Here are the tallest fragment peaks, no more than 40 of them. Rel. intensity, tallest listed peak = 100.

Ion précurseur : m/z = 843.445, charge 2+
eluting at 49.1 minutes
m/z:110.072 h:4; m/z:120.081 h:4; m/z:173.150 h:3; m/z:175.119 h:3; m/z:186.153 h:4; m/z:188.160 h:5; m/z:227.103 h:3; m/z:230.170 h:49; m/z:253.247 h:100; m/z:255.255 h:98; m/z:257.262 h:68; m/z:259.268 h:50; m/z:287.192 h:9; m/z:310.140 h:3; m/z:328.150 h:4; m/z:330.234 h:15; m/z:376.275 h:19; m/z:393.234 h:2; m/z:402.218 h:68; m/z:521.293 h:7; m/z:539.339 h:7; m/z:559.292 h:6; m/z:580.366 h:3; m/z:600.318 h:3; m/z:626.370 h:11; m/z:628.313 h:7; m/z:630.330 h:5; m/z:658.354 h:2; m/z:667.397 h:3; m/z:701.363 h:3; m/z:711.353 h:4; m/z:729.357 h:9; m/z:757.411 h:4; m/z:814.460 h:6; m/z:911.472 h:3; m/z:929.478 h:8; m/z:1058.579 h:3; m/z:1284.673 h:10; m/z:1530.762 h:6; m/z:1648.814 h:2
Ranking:
#1 (+229.16)-GDPETISMSYK(+229.16) | 99%
Modifications: a TMT 6/10/11-plex tag on the N-terminus and a TMT 6/10/11-plex tag on K11; Calculated monoisotopic mass: 1684.8748 Da; Bonds covered: 8 of 10; Organism: Pisum sativum; Stretches of unproven order: P3-E4, I6-S7
Fragment assignments:
- 230.170: cleaved tag
- 287.192: b1
- 310.140: internal-PET-H2O
- 328.150: internal-PET
- 376.275: y1
- 402.218: b2
- 539.339: y2
- 600.318: a4
- 626.370: y3
- 628.313: b4
- 701.363: a5
- 711.353: b5-H2O
- 729.357: b5
- 757.411: y4
- 911.472: b7-H2O
- 929.478: b7
- 1058.579: y7
- 1284.673: y9

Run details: This one is from Lathyrus oleraceus subsp. oleraceus. Sample conditions: material: seed protein isolate. The proteins had been digested by trypsin. Instrument for these spectra: Q Exactive.